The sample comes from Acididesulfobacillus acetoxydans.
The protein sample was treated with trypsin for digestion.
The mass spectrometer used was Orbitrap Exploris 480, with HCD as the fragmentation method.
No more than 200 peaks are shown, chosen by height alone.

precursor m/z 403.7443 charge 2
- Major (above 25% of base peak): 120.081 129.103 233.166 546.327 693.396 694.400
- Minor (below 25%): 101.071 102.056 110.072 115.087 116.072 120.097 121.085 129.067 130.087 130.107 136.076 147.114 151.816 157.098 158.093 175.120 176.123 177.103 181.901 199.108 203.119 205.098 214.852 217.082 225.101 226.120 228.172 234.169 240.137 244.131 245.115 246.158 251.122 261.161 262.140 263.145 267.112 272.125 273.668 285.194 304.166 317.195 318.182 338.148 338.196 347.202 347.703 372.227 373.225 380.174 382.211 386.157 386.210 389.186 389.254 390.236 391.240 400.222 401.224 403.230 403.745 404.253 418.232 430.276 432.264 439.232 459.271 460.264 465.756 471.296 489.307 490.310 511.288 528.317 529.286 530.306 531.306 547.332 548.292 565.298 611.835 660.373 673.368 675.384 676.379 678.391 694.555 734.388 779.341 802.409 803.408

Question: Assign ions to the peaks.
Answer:
| m/z | ion |
|---|---|
| 147.114 | y1 |
| 262.140 | y2 |
| 390.236 | y3 |
| 489.307 | y4 |
| 546.327 | y5 |
| 273.668 | y5²⁺ |
| 693.396 | y6 |
| 347.202 | y6²⁺ |
| 261.161 | b2 |
| 318.182 | b3 |
| 660.373 | b6 |
| 129.103 | y1-H2O |
| 130.087 | y1-NH3 |
| 244.131 | y2-H2O |
| 245.115 | y2-NH3 |
| 372.227 | y3-H2O |
| 471.296 | y4-H2O |
| 675.384 | y6-H2O |
| 338.196 | y6-H2O²⁺ |
| 528.317 | b5-NH3 |
| 233.166 | a2 |
| 403.745 | parent²⁺ |
| 157.098 | internal GV |
| 177.103 | internal FG-CO |
| 205.098 | internal FG |
| 228.172 | internal VK |
| 285.194 | internal GVK |
| 304.166 | internal FGV |
| 400.222 | internal GVKD |
| 432.264 | internal FGVK |
| 120.081 | imm F |
| 121.085 | imm F M+1 |
| 130.107 | y1-H2O M+1 |
| 234.169 | a2 M+1 |
| 263.145 | y2 M+1 |
| 347.703 | y6²⁺ M+1 |
| 391.240 | y3 M+1 |
| 401.224 | internal GVKD M+1 |
| 490.310 | y4 M+1 |
| 547.332 | y5 M+1 |
| 694.400 | y6 M+1 |

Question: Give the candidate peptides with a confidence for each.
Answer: IFGVKDK 0.99

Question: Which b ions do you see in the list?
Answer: b2, b3 and b6.